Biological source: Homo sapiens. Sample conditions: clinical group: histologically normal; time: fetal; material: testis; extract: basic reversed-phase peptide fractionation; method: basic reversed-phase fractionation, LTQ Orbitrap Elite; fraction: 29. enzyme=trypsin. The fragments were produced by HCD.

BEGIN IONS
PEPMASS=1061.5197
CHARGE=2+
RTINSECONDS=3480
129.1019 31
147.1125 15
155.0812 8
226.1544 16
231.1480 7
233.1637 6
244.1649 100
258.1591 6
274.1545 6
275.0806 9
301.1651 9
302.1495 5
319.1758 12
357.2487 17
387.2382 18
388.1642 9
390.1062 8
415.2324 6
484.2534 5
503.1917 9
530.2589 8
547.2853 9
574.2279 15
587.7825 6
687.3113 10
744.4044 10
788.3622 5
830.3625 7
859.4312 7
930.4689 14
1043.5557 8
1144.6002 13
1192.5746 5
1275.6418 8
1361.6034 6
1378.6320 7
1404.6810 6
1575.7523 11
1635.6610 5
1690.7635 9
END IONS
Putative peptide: [+43.0058]-KFLDGNEMTLADC[+57.0215]NLLPK
Probability correct: 0.99
Alternatives: -
Modifications: carbamylation on the N-terminus and carbamidomethylation on C13
Calculated monoisotopic mass: 2121.0235 Da
Matched intensity: 82%
Bonds covered: 13 of 17
From protein: Chloride intracellular channel protein 4 (CLIC4, Q9Y696)
Organism: Homo sapiens
Order not shown by the fragments: K1-F2, G5-N6, C13-L15
Fragment matches: 129.1019 (y1-H2O+), 147.1125 (y1+), 226.1544 (y2-H2O+), 244.1649 (y2+), 275.0806 (C[+57.0215]N internal), 301.1651 (b2-H2O+), 302.1495 (b2-NH3+), 319.1758 (b2+), 357.2487 (y3+), 388.1642 (C[+57.0215]NL internal), 390.1062 (DC[+57.0215]N internal), 415.2324 (b3-NH3+), 503.1917 (DC[+57.0215]NL internal), 530.2589 (b4-NH3+), 547.2853 (b4+), 587.7825 (b10-H2O++), 744.4044 (y6+), 830.3625 (b7-NH3+), 859.4312 (y7+), 930.4689 (y8+), 1043.5557 (y9+), 1144.6002 (y10+), 1192.5746 (b10+), 1275.6418 (y11+), 1361.6034 (b12-NH3+), 1378.6320 (b12+), 1404.6810 (y12+), 1575.7523 (y14+), 1635.6610 (b14-NH3+), 1690.7635 (y15+)